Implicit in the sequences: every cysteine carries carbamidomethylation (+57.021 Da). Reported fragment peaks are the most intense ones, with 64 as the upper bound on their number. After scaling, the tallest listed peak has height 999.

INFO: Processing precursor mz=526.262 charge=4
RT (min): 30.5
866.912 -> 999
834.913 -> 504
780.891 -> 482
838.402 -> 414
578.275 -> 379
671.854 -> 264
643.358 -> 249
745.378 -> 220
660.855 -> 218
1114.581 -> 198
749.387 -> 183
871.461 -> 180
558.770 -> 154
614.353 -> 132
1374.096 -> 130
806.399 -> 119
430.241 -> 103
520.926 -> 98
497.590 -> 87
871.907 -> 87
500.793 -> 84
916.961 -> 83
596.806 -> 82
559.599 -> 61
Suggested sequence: VGNVGDAM[+15.9949]DIDKEVGRPGEK 90%
Modified residues: oxidation on M8
Molecular formula: C86H144N26O33S
Monoisotopic mass: 2101.0110 Da
Matched intensity: 75%
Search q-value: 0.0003
Observed mass: 2101.019 Da
Residues the ladder does not order: V1-V4, D9-I10, D11-K12, E13-V14, G15-K20
Fragment matches:
866.912 -> 999 [y16²⁺]
834.913 -> 504 [y16-CH4SO²⁺]
780.891 -> 482 [y14²⁺]
838.402 -> 414 [y15²⁺]
578.275 -> 379 [y16³⁺]
671.854 -> 264 [y12²⁺]
643.358 -> 249 [y6]
745.378 -> 220 [y13²⁺]
660.855 -> 218 [none]
1114.581 -> 198 [y10]
749.387 -> 183 [none]
871.461 -> 180 [y8]
558.770 -> 154 [none]
614.353 -> 132 [none]
1374.096 -> 130 [none]
806.399 -> 119 [y15-CH4SO²⁺]
430.241 -> 103 [none]
520.926 -> 98 [y14³⁺]
497.590 -> 87 [none]
871.907 -> 87 [none]
500.793 -> 84 [none]
916.961 -> 83 [none]
596.806 -> 82 [none]
559.599 -> 61 [none]

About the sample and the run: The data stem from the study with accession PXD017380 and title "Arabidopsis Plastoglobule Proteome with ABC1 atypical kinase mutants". Organism of origin: Arabidopsis thaliana. Conditions of this sample: strain: Col-0; time: 2.5 weeks growth; medium: soil, 16 hour photoperiod. Protease for the digest: trypsin. MS instrument: Q Exactive.